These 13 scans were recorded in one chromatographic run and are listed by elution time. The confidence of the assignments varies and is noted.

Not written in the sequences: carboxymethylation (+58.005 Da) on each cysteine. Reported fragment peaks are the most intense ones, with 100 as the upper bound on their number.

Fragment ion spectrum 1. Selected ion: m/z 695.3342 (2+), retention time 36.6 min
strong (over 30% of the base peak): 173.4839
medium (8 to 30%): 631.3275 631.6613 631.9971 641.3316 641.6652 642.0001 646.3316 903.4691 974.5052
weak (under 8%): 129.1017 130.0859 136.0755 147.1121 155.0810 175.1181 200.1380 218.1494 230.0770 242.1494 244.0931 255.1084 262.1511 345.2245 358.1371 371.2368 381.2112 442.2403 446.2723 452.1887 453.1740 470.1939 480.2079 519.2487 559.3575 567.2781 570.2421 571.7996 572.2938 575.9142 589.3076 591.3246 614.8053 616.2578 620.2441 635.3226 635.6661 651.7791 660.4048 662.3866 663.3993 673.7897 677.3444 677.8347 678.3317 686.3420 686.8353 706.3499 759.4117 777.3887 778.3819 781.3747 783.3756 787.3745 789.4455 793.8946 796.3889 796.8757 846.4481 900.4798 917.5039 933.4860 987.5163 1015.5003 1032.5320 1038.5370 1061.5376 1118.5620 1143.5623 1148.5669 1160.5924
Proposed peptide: NDQDQETITGLR
ID confidence: 0.90
Runners-up: nothing close
Matched intensity: 14%
Annotated peaks: y1 (175.12); y3 (345.22); y4 (446.27); y5 (559.36); y6 (660.40); y7 (789.45); y8 (917.50); y9 (1032.53); y10 (1160.59); b2 (230.08); b3 (358.14); y8-NH3 (900.48); y9-NH3 (1015.50); y10-NH3 (1143.56); y10-H2O++ (571.80)

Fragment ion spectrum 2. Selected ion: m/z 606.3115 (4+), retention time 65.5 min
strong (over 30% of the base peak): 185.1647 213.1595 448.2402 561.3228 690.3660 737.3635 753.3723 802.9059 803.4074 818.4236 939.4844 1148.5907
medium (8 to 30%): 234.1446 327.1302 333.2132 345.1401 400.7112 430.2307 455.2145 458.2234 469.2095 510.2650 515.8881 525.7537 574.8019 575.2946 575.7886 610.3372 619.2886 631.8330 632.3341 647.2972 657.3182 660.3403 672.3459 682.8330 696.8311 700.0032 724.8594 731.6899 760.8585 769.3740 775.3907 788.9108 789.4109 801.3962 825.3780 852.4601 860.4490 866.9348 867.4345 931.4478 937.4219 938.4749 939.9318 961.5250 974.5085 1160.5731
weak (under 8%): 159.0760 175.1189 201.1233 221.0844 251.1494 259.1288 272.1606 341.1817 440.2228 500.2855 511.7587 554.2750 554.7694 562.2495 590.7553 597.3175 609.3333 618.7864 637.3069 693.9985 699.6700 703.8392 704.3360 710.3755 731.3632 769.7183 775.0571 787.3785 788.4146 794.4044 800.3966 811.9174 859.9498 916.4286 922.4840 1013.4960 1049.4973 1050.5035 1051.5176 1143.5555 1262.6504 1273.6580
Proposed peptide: VILGAHEEYHLGEGVQEIDVSK
ID confidence: 0.99
Runners-up: nothing close
Matched intensity: 47%
Annotated peaks: y2 (234.14); y3 (333.21); y4 (448.24); y5 (561.32); y6 (690.37); y7 (818.42); y9 (974.51); y11 (1160.57); y12 (1273.66); y19+++ (699.67); y20+++ (737.36); y21+++ (775.06); b2 (213.16); b11 (1262.65); b11++ (631.83); b12++ (660.34); b13++ (724.86); b14++ (753.37); b15++ (802.91); b16++ (866.93); b17++ (931.45); y4-H2O (430.23); y5-H2O++ (272.16); y7-NH3 (801.40); y7-H2O++ (400.71); y11-NH3 (1143.56); a2 (185.16); int HL (251.15); b11++ M+1 (632.33); y19+++ M+1 (700.00); y21+++ M+1 (775.39); b16++ M+1 (867.43)

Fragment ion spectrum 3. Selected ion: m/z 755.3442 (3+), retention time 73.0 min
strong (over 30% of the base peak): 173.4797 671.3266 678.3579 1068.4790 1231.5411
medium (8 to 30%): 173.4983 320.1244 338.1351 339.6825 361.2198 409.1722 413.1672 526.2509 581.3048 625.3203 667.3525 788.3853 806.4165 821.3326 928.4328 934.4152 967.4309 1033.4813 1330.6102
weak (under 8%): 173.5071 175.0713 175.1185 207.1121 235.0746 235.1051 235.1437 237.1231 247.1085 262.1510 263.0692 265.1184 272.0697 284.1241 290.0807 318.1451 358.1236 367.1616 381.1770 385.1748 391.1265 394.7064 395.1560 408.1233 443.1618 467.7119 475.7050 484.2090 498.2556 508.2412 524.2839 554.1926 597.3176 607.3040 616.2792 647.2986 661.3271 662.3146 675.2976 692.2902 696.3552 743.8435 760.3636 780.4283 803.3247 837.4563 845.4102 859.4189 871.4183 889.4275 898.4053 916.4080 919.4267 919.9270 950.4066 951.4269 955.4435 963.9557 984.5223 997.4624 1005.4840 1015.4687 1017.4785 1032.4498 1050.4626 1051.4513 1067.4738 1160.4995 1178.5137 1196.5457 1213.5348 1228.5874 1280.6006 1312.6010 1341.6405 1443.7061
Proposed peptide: SSYAPGEEIVYTCQPGYVSR
ID confidence: 0.99
Runners-up: nothing close
Matched intensity: 67%
Annotated peaks: y1 (175.12); y2 (262.15); y3 (361.22); y4 (524.28); y5 (581.30); y6 (678.36); y6++ (339.68); y7 (806.42); y8 (967.43); y9 (1068.48); y10 (1231.54); y10++ (616.28); y11 (1330.61); y12 (1443.71); y16++ (928.43); y17++ (963.96); b2 (175.07); b3 (338.14); b4 (409.17); b7 (692.29); b8 (821.33); b9 (934.42); b10 (1033.48); b11 (1196.55); y6-NH3 (661.33); y7-H2O++ (394.71); y8-NH3 (950.41); y8-NH3++ (475.71); y9-H2O (1050.46); y9-NH3 (1051.45); y10-H2O (1213.53); y11-H2O (1312.60); y16-H2O++ (919.43); y17-NH3++ (955.44); b3-H2O (320.12); b8-H2O (803.32); b9-H2O (916.41); b10-H2O (1015.47); a4 (381.18); a10 (1005.48); int TC-CO (235.07); int YT-CO (237.12); int YT-H2O (247.11); int TC (263.07); int YT (265.12); int PGE (284.12); int CQ (290.08); int PGY (318.15); int TCQ (391.13); int PGEE (413.17); int PGEEI (526.25); int YTCQ (554.19); int PGEEIV (625.32); y16-H2O++ M+1 (919.93)

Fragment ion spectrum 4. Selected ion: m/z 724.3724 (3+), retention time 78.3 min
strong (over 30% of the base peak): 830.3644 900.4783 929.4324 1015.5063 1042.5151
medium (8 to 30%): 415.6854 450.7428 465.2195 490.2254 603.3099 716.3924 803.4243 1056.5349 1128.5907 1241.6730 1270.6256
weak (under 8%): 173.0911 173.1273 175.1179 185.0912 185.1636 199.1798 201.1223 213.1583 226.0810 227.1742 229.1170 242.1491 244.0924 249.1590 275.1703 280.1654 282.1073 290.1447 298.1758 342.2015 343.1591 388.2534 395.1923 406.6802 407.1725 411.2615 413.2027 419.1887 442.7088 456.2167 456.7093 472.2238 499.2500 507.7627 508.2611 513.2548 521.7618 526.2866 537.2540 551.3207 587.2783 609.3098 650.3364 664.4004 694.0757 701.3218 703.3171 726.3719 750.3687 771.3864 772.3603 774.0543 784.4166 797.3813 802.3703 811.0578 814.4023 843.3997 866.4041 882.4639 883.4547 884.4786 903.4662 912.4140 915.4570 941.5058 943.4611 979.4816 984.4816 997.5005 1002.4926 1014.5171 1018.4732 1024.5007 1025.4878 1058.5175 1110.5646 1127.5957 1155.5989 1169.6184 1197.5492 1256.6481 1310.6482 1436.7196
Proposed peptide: ARETENEVLLDPSLIAEDR with an M+1 precursor
ID confidence: 0.90
Runners-up: nothing close
Matched intensity: 85%
Annotated peaks: y1 (175.12); y2 (290.14); y3 (419.19); y4 (490.23); y5 (603.31); y6 (716.39); y7 (803.42); y8 (900.48); y8++ (450.74); y9 (1015.51); y9++ (508.26); y10 (1128.59); y11 (1241.67); b5 (587.28); b6 (701.32); b7 (830.36); b7++ (415.69); b8 (929.43); b8++ (465.22); b9 (1042.52); b9++ (521.76); b10 (1155.60); b11 (1270.63); y8-H2O (882.46); y8-NH3 (883.45); y9-H2O (997.50); y9-H2O++ (499.25); b7-H2O++ (406.68); b7-NH3++ (407.17); b8-NH3 (912.41); b8-H2O++ (456.22); b8-NH3++ (456.71); b9-H2O (1024.50); b9-NH3 (1025.49); a7 (802.37); a9 (1014.52); int SL-CO (173.13); int PS (185.09); int VL-CO (185.16); int LL-CO (199.18); int SL (201.12); int VL (213.16); int EN-H2O (226.08); int LL (227.17); int EV (229.12); int EN (244.09); int PSL-H2O (280.17); int PSL (298.18); int EVL (342.20); int NEV (343.16); int PSLI (411.26); int LDPS (413.20)

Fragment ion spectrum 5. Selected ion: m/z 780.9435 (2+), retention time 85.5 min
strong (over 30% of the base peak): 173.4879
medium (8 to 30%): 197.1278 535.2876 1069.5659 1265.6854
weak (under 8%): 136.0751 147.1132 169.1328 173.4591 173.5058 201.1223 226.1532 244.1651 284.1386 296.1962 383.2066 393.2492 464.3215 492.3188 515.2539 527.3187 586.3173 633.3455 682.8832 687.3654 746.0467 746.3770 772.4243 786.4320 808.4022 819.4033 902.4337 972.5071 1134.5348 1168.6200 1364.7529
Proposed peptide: VPVPVPWVTPSSAPK
ID confidence: 0.99
Runners-up: nothing close
Matched intensity: 52%
Annotated peaks: y1 (147.11); y2 (244.17); y6 (586.32); y7 (687.37); y8 (786.43); y9 (972.51); y10 (1069.57); y10++ (535.29); y12 (1265.69); y12++ (633.35); y13 (1364.75); y13++ (682.88); b2 (197.13); b3 (296.20); b4 (393.25); b5 (492.32); y2-H2O (226.15); a2 (169.13); a5 (464.32); p-NH3++ (772.42); int VT (201.12); int PW (284.14); int VPW (383.21)

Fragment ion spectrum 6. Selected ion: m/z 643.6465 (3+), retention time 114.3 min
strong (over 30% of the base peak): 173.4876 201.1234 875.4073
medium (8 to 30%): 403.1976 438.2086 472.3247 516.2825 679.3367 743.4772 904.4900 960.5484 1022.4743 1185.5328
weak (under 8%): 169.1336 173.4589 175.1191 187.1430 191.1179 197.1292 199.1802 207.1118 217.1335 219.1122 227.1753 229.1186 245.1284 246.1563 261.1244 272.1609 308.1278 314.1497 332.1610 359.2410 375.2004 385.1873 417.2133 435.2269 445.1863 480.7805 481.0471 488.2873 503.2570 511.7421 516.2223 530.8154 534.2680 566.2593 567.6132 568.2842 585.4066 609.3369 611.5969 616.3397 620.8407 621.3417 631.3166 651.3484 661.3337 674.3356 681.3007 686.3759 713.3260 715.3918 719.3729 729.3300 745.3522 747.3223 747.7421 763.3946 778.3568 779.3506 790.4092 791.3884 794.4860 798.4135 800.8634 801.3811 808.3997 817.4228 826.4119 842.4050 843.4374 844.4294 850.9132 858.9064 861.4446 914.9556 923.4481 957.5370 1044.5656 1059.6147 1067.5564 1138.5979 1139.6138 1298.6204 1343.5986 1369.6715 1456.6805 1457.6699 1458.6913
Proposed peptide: DIPFSAIYFPVYAHCK
ID confidence: 0.99
Runners-up: nothing close
Matched intensity: 36%
Annotated peaks: y2 (308.13); y3 (445.19); y4 (516.22); y6 (778.36); y7 (875.41); y7++ (438.21); y8 (1022.47); y8++ (511.74); y9 (1185.53); y10 (1298.62); y11 (1369.67); y12 (1456.68); y14++ (850.91); y14+++ (567.61); b2 (229.12); b6 (631.32); y14-NH3++ (842.41); a2 (201.12); int SAI (272.16); int PFS-H2O (314.15); int PFS (332.16); int PFSA (403.20); int SAIY (435.23); int PFSAI (516.28); int PVYAH (568.28)
Another precursor seems to contribute: VGLTNYAAAYCTGLLLAR, 3+, precursor 643.34. Ions: y1 (175.12); y2 (246.16); y3 (359.24); y4 (472.32); y5 (585.41); b7 (719.37); y7 (743.48); b8 (790.41); b9 (861.44); y8 (904.49); y9 (1067.56); y10 (1138.60); b13 (1343.60)

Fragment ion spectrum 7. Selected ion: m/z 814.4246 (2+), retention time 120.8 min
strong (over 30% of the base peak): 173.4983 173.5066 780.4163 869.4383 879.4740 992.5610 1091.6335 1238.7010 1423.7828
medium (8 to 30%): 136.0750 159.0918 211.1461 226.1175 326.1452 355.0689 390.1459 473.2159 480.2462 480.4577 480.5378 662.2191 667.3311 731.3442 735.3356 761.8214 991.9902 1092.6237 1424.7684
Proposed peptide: GM[Oxidation]GGAFVLVLYDELK
ID confidence: 0.50
Runners-up: GM[Oxidation]GGAFVLVLYDEIK (0.50)
Annotated peaks (best match): y5 (667.33); y6 (780.42); y7 (879.47); y8 (992.56); y9 (1091.63); y10 (1238.70); y13 (1423.78); b5 (390.15); b5-CH4SO (326.15); b6-CH4SO (473.22); b8-H2O (731.34); imm(Y) (136.08)

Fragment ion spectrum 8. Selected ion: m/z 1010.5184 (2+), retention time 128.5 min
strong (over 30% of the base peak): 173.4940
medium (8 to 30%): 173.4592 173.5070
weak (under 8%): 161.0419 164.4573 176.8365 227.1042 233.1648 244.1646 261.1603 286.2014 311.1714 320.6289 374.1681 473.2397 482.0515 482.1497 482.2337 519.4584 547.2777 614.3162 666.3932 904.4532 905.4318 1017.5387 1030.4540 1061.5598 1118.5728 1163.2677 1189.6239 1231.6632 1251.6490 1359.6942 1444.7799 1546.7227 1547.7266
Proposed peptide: LFLDGDQLTLADCSLLPK
ID confidence: 0.90
Runners-up: nothing close
Matched intensity: 11%
Annotated peaks: y2 (244.16); y8 (904.45); y9 (1017.54); y10 (1118.57); y11 (1231.66); y12 (1359.69); b2 (261.16); a2 (233.16)

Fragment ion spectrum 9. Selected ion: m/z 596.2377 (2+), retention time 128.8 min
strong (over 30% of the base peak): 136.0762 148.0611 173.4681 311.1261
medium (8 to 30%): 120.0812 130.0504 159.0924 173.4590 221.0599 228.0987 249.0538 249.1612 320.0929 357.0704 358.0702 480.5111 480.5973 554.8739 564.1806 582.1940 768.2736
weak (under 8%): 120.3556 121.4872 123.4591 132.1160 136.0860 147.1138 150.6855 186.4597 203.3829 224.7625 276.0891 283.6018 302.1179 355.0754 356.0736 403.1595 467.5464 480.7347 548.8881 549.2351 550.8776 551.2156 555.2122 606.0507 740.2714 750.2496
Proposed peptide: SCAFDWIYE
ID confidence: 0.99
Runners-up: nothing close
Matched intensity: 58%
Annotated peaks: y1 (148.06); y2 (311.13); b2 (249.05); b3 (320.09); b5 (582.19); b6 (768.27); y1-H2O (130.05); b5-H2O (564.18); b6-H2O (750.25); a2 (221.06); a6 (740.27); int DW (302.12); imm(F) (120.08); imm(Y) (136.08); imm(W) (159.09)

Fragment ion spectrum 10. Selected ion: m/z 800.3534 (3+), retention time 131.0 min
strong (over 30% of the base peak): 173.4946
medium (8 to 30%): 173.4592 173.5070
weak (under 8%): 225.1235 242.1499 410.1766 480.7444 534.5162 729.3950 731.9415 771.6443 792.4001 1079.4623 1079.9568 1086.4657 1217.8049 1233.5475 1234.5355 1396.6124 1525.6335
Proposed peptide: LQMCNLLEYFCDQELQHR
ID confidence: 0.90
Runners-up: nothing close
Matched intensity: 21%
Annotated peaks: y8 (1086.47); y9 (1233.55); y10 (1396.61); y11 (1525.63); y16++ (1079.46); b2 (242.15); y6-H2O (792.40); b2-NH3 (225.12); y16++ M+1 (1079.96)

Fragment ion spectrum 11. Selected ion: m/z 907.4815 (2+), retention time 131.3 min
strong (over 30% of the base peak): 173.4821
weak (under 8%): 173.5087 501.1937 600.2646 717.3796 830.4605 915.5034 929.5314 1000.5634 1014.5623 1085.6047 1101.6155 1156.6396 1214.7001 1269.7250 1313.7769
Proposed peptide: GDQEAVITAVLDNLEVK
ID confidence: 0.90
Runners-up: nothing close
Matched intensity: 15%
Annotated peaks: y6 (717.38); y7 (830.46); y8 (929.53); y9 (1000.56); y10 (1101.62); y11 (1214.70); y12 (1313.78); b5 (501.19); b6 (600.26)
Another precursor seems to contribute: SDGTAILAAVSNIAQNIR, 2+, precursor 907.49. Ions: y8 (915.50); y10 (1085.60); y11 (1156.64); y12 (1269.73)

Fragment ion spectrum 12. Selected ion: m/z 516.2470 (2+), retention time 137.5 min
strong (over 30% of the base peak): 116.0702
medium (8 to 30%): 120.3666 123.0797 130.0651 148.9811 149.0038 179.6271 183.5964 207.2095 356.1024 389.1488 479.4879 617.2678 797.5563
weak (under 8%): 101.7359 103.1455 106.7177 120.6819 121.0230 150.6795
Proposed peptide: CLNIDWIP
ID confidence: 0.90
Runners-up: nothing close
Matched intensity: 43%
Annotated peaks: y1 (116.07); b3 (389.15); b5 (617.27)

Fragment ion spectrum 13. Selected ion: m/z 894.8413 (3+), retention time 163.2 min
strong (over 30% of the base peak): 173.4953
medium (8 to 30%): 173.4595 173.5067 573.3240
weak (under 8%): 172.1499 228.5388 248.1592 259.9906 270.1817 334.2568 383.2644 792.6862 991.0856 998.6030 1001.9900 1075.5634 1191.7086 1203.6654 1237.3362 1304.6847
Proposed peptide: VVALVGIATAVDGLVTQFNQLPVETK
ID confidence: 0.60
Runners-up: nothing close
Annotated peaks: y2 (248.16); y5 (573.32); y9 (1075.56); y11 (1304.68); b3 (270.18); b4 (383.26)

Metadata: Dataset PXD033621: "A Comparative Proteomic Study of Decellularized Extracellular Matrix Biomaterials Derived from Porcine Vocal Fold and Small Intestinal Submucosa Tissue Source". Sample from Sus scrofa. Experimental condition: material: vocal fold; treatment: native (not decellularized). Peptides were generated by digestion with trypsin. Spectrometer: Orbitrap Fusion.